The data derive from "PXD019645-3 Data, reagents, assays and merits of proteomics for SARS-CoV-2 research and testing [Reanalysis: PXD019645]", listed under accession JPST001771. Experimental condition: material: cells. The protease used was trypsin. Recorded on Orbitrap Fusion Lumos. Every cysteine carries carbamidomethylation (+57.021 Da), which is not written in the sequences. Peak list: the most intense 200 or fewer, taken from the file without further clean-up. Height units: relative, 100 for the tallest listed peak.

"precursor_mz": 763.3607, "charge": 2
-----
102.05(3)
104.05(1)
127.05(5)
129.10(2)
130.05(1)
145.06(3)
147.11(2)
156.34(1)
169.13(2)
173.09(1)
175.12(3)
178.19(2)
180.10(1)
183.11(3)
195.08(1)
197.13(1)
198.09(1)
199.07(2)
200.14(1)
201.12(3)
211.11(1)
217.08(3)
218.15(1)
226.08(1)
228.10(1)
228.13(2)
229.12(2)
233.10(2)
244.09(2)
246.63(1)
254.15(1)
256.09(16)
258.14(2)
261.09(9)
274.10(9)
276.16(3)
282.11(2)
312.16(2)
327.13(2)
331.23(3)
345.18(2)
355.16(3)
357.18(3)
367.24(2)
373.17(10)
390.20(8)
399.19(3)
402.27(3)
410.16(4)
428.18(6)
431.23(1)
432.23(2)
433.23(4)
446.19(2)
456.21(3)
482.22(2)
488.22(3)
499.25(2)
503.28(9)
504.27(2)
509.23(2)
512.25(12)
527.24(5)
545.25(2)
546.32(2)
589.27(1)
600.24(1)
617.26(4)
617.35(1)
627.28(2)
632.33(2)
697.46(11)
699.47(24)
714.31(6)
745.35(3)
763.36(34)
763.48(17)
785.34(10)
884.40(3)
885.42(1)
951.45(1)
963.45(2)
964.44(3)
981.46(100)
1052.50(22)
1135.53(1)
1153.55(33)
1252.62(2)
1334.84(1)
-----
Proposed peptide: GSEVTAPVASDSSYR
Certainty: 99%
Modifications: none
Precursor mass error: +0.8 ppm
Explained intensity: 58%
Cleavages seen: 11 of 14
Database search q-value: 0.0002
Neutral mass: 1524.707 Da
Order taken from the database: G1-S2, S12-Y14
Interpreted peaks: imm E at 102.05, b(2)-H2O at 127.05, b(2) at 145.06, PV-CO internal at 169.13, TA internal at 173.09, y(1) at 175.12, VT-H2O internal at 183.11, PV internal at 197.13, SE-H2O internal at 199.07, VT internal at 201.12, EV-H2O internal at 211.11, SE internal at 217.08, EV internal at 229.12, b(3)-H2O at 256.09, VAS internal at 258.14, b(3) at 274.10, a(4) at 345.18, b(4)-H2O at 355.16, b(4) at 373.17, b(5)-H2O at 456.21, y(9)-H2O^2 at 482.22, y(4) at 512.25, b(6)-H2O at 527.24, b(6) at 545.25, y(5) at 627.28, y(6) at 714.31, y(7) at 785.34, y(8) at 884.40, y(9)-H2O at 963.45, y(9)-NH3 at 964.44, y(9) at 981.46, y(10) at 1052.50, y(11)-H2O at 1135.53, y(11) at 1153.55, y(12) at 1252.62